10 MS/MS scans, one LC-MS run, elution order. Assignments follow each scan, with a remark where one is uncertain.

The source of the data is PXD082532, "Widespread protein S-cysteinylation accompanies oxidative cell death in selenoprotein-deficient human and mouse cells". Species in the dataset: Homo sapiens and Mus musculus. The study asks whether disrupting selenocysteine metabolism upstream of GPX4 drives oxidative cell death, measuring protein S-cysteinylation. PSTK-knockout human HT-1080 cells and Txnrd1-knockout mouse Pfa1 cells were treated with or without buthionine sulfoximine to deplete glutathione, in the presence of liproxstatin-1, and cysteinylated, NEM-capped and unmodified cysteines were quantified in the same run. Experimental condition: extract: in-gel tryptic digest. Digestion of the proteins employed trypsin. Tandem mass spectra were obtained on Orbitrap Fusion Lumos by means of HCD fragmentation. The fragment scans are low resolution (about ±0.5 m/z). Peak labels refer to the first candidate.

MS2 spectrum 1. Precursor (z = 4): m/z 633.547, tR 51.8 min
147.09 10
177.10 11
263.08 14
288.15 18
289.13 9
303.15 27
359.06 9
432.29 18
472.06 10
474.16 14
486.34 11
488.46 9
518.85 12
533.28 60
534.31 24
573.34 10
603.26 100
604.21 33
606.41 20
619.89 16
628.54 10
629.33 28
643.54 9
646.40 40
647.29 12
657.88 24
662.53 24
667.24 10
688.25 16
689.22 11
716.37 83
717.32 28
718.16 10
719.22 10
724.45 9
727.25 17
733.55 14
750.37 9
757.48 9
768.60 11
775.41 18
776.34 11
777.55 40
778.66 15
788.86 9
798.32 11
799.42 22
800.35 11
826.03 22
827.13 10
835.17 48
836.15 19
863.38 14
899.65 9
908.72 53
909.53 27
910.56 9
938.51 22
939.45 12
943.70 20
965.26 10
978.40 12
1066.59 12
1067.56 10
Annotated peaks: 303.15 is y2 +QR, 432.29 is y3 +E, 533.28 is y4 +T, 646.40 is y5 +I, 775.41 is y6 +E, 938.51 is y7 +Y, 1066.59 is y8 +K, 662.53 is y10^2+ +KE, 727.25 is y11^2+ +E, 777.55 is y12^2+ +T, 835.17 is y13^2+ +D, 908.72 is y14^2+ +F, 965.26 is y15^2+ +I, 474.16 is b4, 603.26 is b5 +E, 716.37 is b6 +I, 863.38 is b7 +F, 978.40 is b8 +D, 733.55 is b12^2+, 943.70 is b15^2+ +KYE, 757.48 is y6-H2O, 724.45 is b12-H2O^2+, 534.31 is y4 iso1, 604.21 is b5 iso1, 647.29 is y5 iso1, 717.32 is b6 iso1, 776.34 is y6 iso1, 939.45 is y7 iso1, 1067.56 is y8 iso1
Candidate sequences:
* HQEGEIFDTEKEKYEITEQR, carrying a sodium ion in place of a proton (+21.982 Da) at an undetermined site 90%
Neutral mass: 2530.159 Da

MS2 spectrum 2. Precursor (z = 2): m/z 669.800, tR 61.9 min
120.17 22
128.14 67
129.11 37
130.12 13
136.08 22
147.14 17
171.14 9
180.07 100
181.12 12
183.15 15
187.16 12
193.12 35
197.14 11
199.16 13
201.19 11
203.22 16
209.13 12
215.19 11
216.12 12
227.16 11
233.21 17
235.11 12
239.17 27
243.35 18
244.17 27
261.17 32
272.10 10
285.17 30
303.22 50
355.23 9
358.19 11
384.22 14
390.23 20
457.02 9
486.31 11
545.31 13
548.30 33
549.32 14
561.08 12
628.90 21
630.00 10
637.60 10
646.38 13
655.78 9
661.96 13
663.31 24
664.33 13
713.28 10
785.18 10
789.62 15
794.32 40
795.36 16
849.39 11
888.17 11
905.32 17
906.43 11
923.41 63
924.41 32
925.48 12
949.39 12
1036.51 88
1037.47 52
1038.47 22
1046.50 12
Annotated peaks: 147.14 is y1 +K, 261.17 is y2 +N, 390.23 is y3 +E, 548.30 is y5 +GT, 663.31 is y6 +D, 794.32 is y7 +M, 923.41 is y8 +E, 1036.51 is y9 +I, 303.22 is b2 +[+42.0106]-LM[+15.9949], 545.31 is b4 +IE, 949.39 is b8, 244.17 is y2-NH3, 285.17 is b2-H2O, 128.14 is a1, 549.32 is y5 iso1, 664.33 is y6 iso1, 795.36 is y7 iso1, 924.41 is y8 iso1, 1037.47 is y9 iso1
Candidate sequences:
* [+42.0106]-LM[+15.9949]IEMDGTENK 85%
Modified residues: acetylation on the N-terminus and oxidation on M2 | Formula: C54H91N13O22S2 | Intensity explained: 47% | Backbone bonds with an ion: 8 of 10 | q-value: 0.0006 | Neutral mass: 1337.585 Da

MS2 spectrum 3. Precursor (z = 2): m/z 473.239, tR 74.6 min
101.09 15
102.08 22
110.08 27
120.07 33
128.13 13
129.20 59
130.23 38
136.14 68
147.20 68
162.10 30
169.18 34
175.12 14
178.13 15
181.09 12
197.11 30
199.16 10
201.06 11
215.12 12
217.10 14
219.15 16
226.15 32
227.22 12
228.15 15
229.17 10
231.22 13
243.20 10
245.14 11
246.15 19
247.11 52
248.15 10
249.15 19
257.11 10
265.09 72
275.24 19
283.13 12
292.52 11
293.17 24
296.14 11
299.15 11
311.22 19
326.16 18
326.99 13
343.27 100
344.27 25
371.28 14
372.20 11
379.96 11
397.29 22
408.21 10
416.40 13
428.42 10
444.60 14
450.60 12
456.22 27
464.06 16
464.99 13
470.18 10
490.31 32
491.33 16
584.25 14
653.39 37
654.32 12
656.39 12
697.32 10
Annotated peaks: 147.20 is y1 +K, 246.15 is y2 +V, 343.27 is y3 +P, 490.31 is y4 +F, 653.39 is y5 +Y, 293.17 is b2 +[+42.0106]-SY, 456.22 is b3 +Y, 129.20 is y1-H2O, 102.08 is a1, 265.09 is a2, 120.07 is F immonium, 136.14 is Y immonium, 654.32 is y5 iso1
Candidate sequences:
* [+42.0106]-SYYFPVK 80%
Neutral mass: 944.463 Da

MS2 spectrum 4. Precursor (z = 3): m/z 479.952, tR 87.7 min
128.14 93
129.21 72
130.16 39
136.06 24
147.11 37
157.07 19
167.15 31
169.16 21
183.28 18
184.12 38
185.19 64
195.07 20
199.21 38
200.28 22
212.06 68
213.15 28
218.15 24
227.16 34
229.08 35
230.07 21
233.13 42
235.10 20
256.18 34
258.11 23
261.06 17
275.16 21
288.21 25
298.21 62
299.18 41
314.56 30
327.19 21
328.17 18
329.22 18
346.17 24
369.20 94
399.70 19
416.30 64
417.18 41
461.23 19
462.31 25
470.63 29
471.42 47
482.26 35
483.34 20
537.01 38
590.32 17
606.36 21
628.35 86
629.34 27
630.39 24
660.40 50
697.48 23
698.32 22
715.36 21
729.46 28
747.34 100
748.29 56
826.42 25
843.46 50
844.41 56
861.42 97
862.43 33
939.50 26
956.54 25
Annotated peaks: 147.11 is y1 +K, 416.30 is y3 +LR, 628.35 is y5 +PD, 729.46 is y6 +T, 843.46 is y7 +N, 956.54 is y8 +L, 606.36 is y11^2+ +AAI, 227.16 is b2 +[+42.0106]-IA, 369.20 is b4 +AA, 482.26 is b5 +I, 826.42 is y7-NH3, 939.50 is y8-NH3, 346.17 is b7-H2O^2+, 128.14 is a1, 199.21 is a2, 298.21 is b3 or b6^2+, 629.34 is y5 iso1
Candidate sequences:
* [+42.0106]-IAAAILNTPDLRK 90%
Modified residues: acetylation on the N-terminus | Formula: C64H112N18O19 | Intensity explained: 33% | Backbone bonds with an ion: 8 of 12 | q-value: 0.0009 | Neutral mass: 1436.834 Da

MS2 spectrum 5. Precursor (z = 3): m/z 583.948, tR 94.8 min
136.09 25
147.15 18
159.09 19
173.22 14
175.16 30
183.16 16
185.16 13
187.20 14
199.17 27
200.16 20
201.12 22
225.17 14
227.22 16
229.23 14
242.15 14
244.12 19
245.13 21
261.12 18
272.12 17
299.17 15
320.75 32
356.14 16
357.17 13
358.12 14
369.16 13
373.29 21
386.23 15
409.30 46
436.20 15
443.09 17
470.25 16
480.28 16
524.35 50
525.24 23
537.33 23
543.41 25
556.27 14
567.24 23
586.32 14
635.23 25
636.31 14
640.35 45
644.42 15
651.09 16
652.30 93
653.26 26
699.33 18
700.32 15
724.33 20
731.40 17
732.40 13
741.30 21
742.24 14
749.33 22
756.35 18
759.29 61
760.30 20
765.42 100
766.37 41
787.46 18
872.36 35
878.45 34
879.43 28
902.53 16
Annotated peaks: 175.16 is y1 +R, 409.30 is y3 +FS, 524.35 is y4 +D, 652.30 is y5 +Q, 765.42 is y6 +L, 878.45 is y7 +L, 299.17 is b2 +[+42.0106]-QQ, 386.23 is b3 +S, 759.29 is b6 +EED, 872.36 is b7 +L, 244.12 is y2-H2O, 245.13 is y2-NH3, 369.16 is b3-NH3, 741.30 is b6-H2O, 525.24 is y4 iso1, 653.26 is y5 iso1, 760.30 is b6 iso1, 766.37 is y6 iso1
Candidate sequences:
* [+42.0106]-QQSEEDLLLQDFSR 90%
Modified residues: acetylation on the N-terminus | Formula: C74H116N20O29 | Intensity explained: 44% | Backbone bonds with an ion: 9 of 13 | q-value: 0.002 | Neutral mass: 1748.822 Da

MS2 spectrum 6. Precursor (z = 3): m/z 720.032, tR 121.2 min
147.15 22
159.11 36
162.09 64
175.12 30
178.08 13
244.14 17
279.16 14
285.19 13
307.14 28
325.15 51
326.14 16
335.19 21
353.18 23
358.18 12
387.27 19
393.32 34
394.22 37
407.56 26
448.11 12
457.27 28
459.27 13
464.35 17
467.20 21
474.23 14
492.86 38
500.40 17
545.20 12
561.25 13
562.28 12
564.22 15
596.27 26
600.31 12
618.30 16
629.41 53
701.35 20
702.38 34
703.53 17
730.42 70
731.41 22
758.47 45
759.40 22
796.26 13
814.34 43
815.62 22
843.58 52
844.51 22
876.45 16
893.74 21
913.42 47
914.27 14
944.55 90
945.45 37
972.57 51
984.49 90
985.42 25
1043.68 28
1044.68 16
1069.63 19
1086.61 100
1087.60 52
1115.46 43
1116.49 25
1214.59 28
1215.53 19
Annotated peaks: 147.15 is y1 +K, 459.27 is y4 +NVV, 629.41 is y6 +GL, 758.47 is y7 +E, 944.55 is y8 +W, 1043.68 is y9 +V, 474.23 is b3 +[+26.0157]-YM[+15.9949]H, 561.25 is b4 +S, 618.30 is b5 +G, 358.18 is b6^2+ +P, 814.34 is b7 +V, 913.42 is b8 +V, 457.27 is b8^2+, 984.49 is b9 +A, 492.86 is b9^2+, 1115.46 is b10 +M, 1214.59 is b11 +V, 600.31 is b5-H2O, 796.26 is b7-H2O, 162.09 is a1, 159.11 is W immonium, 759.40 is y7 iso1, 914.27 is b8 iso1, 945.45 is y8 iso1, 985.42 is b9 iso1, 1044.68 is y9 iso1, 1116.49 is b10 iso1, 1215.53 is b11 iso1
Candidate sequences:
* [+26.0157]-YM[+15.9949]HSGPVVAMVWEGLNVVK 75%
Neutral mass: 2157.074 Da

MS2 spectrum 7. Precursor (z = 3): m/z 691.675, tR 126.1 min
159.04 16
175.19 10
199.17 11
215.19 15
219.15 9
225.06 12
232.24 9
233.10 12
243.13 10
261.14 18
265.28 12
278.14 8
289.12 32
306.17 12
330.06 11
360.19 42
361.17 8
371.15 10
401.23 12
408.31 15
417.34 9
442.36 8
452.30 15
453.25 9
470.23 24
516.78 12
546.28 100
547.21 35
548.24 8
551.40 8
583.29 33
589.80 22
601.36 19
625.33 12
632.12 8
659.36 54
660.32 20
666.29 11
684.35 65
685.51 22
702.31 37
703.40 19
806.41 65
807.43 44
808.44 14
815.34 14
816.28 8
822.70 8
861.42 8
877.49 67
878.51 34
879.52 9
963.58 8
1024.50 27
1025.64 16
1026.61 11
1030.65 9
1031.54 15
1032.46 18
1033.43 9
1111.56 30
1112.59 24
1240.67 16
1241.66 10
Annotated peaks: 175.19 is y1 +R, 232.24 is y2 +G, 289.12 is y3 +G, 360.19 is y4 +A, 546.28 is y5 +W, 659.36 is y6 +L, 806.41 is y7 +F, 877.49 is y8 +A, 1024.50 is y9 +F, 1111.56 is y10 +S, 1240.67 is y11 +E, 243.13 is b2 +[+42.0106]-LS, 401.23 is b4 +AS, 601.36 is b6 +SL, 702.31 is b7 +T, 225.06 is b2-H2O, 470.23 is b5-H2O, 583.29 is b6-H2O, 684.35 is b7-H2O, 815.34 is b8-H2O, 589.80 is b11-H2O^2+, 625.33 is b12-H2O^2+, 215.19 is a2 or y2-NH3, 159.04 is W immonium, 361.17 is y4 iso1, 547.21 is y5 iso1, 660.32 is y6 iso1, 685.51 is b7-H2O iso1, 703.40 is b7 iso1, 816.28 is b8-H2O iso1, 878.51 is y8 iso1, 1025.64 is y9 iso1, 1112.59 is y10 iso1, 1241.66 is y11 iso1
Candidate sequences:
* [+42.0106]-LSASSLTMESFAFLWAGGR 75%
Neutral mass: 2072.003 Da

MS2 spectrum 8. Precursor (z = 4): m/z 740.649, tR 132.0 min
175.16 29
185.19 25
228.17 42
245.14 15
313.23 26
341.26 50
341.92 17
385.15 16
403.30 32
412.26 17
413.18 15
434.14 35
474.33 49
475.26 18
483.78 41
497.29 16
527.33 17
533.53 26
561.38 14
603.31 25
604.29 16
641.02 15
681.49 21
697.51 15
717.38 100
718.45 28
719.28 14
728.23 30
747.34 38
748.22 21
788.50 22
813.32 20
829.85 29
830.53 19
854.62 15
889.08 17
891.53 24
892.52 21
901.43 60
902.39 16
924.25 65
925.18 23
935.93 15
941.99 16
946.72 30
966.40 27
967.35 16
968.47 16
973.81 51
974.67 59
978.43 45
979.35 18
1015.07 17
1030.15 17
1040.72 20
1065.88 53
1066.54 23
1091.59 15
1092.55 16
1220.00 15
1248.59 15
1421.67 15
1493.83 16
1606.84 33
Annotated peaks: 175.16 is y1 +R, 403.30 is y3 +ID, 474.33 is y4 +A, 603.31 is y5 +E, 717.38 is y6 +N, 830.53 is y7 +I, 901.43 is y8 +A, 946.72 is y18^2+, 228.17 is b3 +IGG, 341.26 is b4 +I, 728.23 is b15^2+, 924.25 is b19^2+, 973.81 is b20^2+ +V, 1030.15 is b21^2+ +I, 1065.88 is b22^2+ +A, 313.23 is a4, 385.15 is y3-H2O or b8^2+, 475.26 is y4 iso1, 718.45 is y6 iso1, 902.39 is y8 iso1
Candidate sequences:
* IGGILAN[+0.9840]ELSVDEAALHAAVIAINEAIDR 80%
Neutral mass: 2958.567 Da

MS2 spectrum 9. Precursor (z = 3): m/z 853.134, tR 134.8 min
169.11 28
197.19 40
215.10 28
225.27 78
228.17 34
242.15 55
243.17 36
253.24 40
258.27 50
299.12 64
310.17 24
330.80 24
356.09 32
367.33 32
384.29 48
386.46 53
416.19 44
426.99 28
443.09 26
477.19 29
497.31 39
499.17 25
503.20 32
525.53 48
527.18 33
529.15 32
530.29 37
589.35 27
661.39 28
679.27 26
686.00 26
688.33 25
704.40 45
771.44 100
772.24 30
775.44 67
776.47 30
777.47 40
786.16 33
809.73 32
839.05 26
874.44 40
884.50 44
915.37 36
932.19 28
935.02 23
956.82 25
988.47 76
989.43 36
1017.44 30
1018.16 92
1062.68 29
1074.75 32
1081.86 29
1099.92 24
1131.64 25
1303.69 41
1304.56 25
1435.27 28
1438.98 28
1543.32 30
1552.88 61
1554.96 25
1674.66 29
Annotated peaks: 589.35 is y5, 704.40 is y6 +D, 775.44 is y7 +A, 874.44 is y8 +V, 988.47 is y9 +N, 1303.69 is y12 +DSL, 253.24 is b2 +[+26.0157]-II, 416.19 is b3 +Y, 771.44 is b6 +LNQ, 884.50 is b7 +L, 1062.68 is y19-H2O^2+, 225.27 is a2, 772.24 is b6 iso1, 776.47 is y7 iso1, 989.43 is y9 iso1, 1304.56 is y12 iso1
Candidate sequences:
* [+26.0157]-IIYLNQLLQEDSLNVADLTSLR 85%
Modified residues: an acetaldehyde adduct on the N-terminus | Intensity explained: 31% | Backbone bonds with an ion: 10 of 21 | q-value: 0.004 | Neutral mass: 2556.380 Da

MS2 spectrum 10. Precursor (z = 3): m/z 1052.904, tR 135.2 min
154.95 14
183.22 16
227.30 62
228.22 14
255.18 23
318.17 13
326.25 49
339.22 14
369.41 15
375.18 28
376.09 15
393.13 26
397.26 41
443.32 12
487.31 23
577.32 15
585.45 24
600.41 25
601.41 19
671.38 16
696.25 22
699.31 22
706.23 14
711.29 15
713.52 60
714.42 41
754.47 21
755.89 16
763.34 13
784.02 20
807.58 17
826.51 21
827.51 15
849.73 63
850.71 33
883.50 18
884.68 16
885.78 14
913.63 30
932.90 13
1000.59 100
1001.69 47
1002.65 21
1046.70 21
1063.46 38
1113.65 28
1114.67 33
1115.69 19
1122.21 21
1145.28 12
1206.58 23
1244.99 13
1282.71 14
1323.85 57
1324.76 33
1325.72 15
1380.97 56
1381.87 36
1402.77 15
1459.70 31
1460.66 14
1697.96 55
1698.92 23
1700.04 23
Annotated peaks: 375.18 is y3 +LSR, 713.52 is y6 +PQL, 826.51 is y7 +L, 913.63 is y8 +S, 1000.59 is y9 +S, 1113.65 is y10 +I, 1323.85 is y12 +PI, 1697.96 is y16, 849.73 is y16^2+, 255.18 is b2 +[+42.0106]-LV, 326.25 is b3 +A, 397.26 is b4 +A, 754.47 is b7 +PLF, 883.50 is b8 +E, 1459.70 is b13, 807.58 is b15^2+ +PG, 227.30 is a2, 1380.97 is y25^2+ or y13, 827.51 is y7 iso1, 1001.69 is y9 iso1, 1324.76 is y12 iso1, 1460.66 is b13 iso1, 1698.92 is y16 iso1
Candidate sequences:
* [+42.0106]-LVAAPLFELYDNAPGYGPIISSLPQLLSR 75%
Neutral mass: 3155.690 Da